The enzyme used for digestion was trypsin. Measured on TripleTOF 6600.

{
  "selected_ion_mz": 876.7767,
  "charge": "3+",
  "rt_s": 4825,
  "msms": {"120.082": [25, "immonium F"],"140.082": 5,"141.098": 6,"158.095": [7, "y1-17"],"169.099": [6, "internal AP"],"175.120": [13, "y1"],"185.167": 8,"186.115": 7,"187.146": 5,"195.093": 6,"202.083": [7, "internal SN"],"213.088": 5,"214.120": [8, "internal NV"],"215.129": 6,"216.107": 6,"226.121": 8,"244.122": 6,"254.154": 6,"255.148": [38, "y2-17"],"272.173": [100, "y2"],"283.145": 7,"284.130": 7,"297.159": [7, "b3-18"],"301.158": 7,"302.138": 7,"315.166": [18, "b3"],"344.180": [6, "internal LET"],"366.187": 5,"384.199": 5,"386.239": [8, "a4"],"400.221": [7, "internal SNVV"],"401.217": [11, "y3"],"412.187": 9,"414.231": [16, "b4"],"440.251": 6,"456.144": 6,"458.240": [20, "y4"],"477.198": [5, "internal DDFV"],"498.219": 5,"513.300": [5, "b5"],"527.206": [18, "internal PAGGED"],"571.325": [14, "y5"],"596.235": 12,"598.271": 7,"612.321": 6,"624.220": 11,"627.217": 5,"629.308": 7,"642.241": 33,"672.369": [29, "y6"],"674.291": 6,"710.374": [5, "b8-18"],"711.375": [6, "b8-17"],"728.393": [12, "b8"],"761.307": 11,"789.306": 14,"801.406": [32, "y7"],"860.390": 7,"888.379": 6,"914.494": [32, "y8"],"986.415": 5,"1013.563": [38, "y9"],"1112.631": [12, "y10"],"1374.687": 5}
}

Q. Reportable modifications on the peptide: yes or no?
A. None to report.

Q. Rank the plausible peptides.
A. LSNVVSGAPAGGEDDFVVLETIGEPR
Assignment confidence: near certain

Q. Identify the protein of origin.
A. Serine--tRNA ligase (serS, Q8NLP6), residues 102 to 127.

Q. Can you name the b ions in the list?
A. b3, b4, b5 and b8.

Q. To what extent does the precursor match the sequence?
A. Compared with the calculated m/z (876.7766), the error amounts to +0.2 ppm.

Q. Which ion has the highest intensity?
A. The signal at m/z 272.173 corresponds to y2, namely the last 2 residues (PR), charge 1+.